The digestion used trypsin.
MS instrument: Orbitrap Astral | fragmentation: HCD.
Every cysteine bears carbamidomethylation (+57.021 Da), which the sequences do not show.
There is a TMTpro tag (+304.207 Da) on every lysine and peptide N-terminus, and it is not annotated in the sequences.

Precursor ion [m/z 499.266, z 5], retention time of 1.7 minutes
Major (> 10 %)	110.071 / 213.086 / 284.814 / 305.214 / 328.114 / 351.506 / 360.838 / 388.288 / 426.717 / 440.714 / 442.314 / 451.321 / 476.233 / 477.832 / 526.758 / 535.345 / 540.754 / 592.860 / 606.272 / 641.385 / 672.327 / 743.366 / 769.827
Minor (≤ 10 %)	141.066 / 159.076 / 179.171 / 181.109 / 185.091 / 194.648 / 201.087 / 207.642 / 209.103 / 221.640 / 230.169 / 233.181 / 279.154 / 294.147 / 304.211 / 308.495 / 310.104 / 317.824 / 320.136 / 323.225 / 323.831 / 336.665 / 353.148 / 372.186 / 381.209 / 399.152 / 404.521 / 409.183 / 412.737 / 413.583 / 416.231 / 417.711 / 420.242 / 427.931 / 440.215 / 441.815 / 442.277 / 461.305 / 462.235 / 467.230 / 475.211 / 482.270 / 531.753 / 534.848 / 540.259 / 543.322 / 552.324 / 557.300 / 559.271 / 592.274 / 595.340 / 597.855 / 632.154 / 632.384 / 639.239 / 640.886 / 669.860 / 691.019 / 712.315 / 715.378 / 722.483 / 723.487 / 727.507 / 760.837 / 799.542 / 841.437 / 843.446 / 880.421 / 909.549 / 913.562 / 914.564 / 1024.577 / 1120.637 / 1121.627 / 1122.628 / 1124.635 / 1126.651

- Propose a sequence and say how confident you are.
  #1 HDDAHAEMPDDAKK: 99%

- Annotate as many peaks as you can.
  110.071 imm. H
181.109 int AH-CO
185.091 int PD-CO
201.087 int AE
209.103 int AH
213.086 int PD
221.640 b1^2
279.154 b2^2
294.147 b5^3
305.214 whole tag
317.824 b6^3
328.114 int PDD
336.665 b3^2
360.838 b7^3
372.186 b4^2
399.152 int PDDA
404.521 b8^3
409.183 int AHAE
427.931 y6^3
440.714 b5^2
442.277 b1
442.314 y2^2
451.321 y1
467.230 b6-H2O^2
475.211 b10^3
476.233 b6^2
477.832 y3^2
531.753 b7-H2O^2
535.345 y4^2
540.754 b7^2
557.300 b2
592.860 y5^2
606.272 b8^2
632.384 y6-H2O^2
641.385 y6^2
672.327 b3
712.315 b10^2
743.366 b4
769.827 b11^2
880.421 b5